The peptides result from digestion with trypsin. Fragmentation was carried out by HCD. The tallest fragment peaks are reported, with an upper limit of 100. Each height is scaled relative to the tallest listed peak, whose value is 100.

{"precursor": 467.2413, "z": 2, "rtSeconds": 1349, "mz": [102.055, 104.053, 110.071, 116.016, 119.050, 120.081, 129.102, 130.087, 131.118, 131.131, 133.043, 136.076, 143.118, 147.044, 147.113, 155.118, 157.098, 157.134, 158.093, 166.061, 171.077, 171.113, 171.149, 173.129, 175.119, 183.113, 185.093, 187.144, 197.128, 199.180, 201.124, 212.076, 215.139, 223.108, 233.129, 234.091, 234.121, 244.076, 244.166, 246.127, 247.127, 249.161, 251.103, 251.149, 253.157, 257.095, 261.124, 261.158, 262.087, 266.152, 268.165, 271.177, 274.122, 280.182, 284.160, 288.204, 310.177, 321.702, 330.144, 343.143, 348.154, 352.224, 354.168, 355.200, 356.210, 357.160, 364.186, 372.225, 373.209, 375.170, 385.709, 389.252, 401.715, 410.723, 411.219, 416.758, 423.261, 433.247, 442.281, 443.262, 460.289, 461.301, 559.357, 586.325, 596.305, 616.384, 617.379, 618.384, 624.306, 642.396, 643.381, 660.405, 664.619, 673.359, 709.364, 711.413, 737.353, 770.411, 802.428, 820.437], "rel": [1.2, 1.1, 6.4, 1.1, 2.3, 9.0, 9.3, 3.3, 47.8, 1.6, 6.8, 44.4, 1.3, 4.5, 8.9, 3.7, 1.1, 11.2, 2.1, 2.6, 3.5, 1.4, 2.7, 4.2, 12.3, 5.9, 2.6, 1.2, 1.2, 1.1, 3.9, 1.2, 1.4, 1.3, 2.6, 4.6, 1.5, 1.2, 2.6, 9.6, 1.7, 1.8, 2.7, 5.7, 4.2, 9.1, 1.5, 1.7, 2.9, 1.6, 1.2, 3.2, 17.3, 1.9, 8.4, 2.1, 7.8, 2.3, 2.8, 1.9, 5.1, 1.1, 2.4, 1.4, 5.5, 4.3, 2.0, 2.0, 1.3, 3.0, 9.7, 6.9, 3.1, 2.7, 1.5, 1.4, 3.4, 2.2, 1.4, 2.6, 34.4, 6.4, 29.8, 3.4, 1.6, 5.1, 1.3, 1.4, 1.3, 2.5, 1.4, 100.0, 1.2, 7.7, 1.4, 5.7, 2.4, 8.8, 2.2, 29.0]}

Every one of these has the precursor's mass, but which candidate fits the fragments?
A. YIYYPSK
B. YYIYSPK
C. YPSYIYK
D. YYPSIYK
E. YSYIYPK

It's C: YPSYIYK.

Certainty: very high, 99%
Fragment annotation: y1-18 = 129.102, y1-17 = 130.087, Y immonium = 136.076, y1 = 147.113, a2 = 233.129, b2 = 261.124, y2 = 310.177, b3-18 = 330.144, b3 = 348.154, y6^2+ = 385.709, y3 = 423.261, y4 = 586.325, b5 = 624.306, y5 = 673.359, y6 = 770.411
Probable second peptide in the scan: LC(+57.02)TVATLR/2 at m/z 467.26, with y1 = 175.119, b2 = 274.122, y2 = 288.204, b3 = 375.170, y3 = 389.252, y4 = 460.289, y5 = 559.357, y6 = 660.405, y7 = 820.437